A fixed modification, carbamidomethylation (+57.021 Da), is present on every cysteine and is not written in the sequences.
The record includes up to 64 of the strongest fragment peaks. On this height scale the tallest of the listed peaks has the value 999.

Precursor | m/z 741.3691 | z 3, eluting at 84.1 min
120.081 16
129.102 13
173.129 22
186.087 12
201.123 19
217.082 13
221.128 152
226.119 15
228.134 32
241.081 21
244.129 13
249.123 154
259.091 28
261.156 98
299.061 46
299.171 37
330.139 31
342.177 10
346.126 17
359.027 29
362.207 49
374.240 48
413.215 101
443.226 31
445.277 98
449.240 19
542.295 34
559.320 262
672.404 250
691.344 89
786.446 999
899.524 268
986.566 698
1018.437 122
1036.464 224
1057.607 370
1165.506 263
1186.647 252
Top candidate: TFLSGGQSEEEASINLNAINK (prob. 99%)
Monoisotopic mass: 2221.0863 Da
Matched intensity: 98%
Protein's organism: Homo sapiens
Precursor neutral mass: 2221.085 Da
Labelled peaks: 786.446 (y7) | 986.566 (y9) | 1057.607 (y10) | 899.524 (y8) | 1165.506 (b11) | 559.320 (y5) | 1186.647 (y11) | 672.404 (y6) | 1036.464 (b10) | 249.123 (b2) | 221.128 (a2) | 1018.437 (b10-H2O) | 413.215 (internal-NLNA) | 445.277 (y4) | 261.156 (y2) | 691.344 (b7) | 362.207 (b3) | 374.240 (y3) | 299.171 (internal-LNA) | 542.295 (y5-NH3) | 228.134 (internal-IN) | 330.139 (internal-SGGQ) | 259.091 (internal-EE) | 173.129 (internal-LS-CO) | 241.081 (internal-EE-H2O) | 201.123 (internal-LS) | 449.240 (b4) | 346.126 (internal-SEE) | 120.081 (imm. F) | 129.102 (y1-H2O) | 244.129 (y2-NH3) | 217.082 (internal-SE) | 186.087 (internal-GQ) | 342.177 (internal-NLN)

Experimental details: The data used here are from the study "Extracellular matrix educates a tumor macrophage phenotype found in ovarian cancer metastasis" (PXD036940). Species: Homo sapiens. Proteins were proteolysed with trypsin. MS instrument: Q Exactive.